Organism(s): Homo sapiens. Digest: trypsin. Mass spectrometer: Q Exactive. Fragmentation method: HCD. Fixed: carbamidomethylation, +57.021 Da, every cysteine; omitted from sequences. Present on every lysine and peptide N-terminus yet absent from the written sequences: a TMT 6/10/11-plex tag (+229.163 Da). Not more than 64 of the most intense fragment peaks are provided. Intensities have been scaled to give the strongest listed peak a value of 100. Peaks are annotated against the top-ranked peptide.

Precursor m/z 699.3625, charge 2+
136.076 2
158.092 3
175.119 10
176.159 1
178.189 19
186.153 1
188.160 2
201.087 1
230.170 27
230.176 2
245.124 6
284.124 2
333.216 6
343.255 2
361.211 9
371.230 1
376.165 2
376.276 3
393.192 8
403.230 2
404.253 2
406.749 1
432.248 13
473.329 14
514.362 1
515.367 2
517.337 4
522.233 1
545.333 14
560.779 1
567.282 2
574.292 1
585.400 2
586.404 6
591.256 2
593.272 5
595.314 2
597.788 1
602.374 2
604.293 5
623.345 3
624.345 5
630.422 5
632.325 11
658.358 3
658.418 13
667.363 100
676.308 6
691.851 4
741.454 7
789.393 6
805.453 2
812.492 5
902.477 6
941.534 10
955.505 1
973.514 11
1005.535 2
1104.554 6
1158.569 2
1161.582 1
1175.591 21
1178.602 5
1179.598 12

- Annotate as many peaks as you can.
  y1-NH3 at 158.092, y1 at 175.119, whole tag at 230.170, y2-NH3 at 245.124, a1 at 333.216, b1 at 361.211, y3-NH3 at 376.165, y3 at 393.192, a2 at 404.253, b2 at 432.248, a3 at 517.337, y4 at 522.233, b3 at 545.333, y5 at 593.272, a4 at 630.422, b4 at 658.418, parent-CH4SO^2 at 667.363, y6-CH4SO at 676.308, b5-CH4SO at 741.454, y7-CH4SO at 789.393, b5 at 805.453, b6-CH4SO at 812.492, y8-CH4SO at 902.477, b7-CH4SO at 941.534, y9-CH4SO at 973.514, b7 at 1005.535

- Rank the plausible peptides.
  {"MALLM(+15.99)AEMSR": "99%"}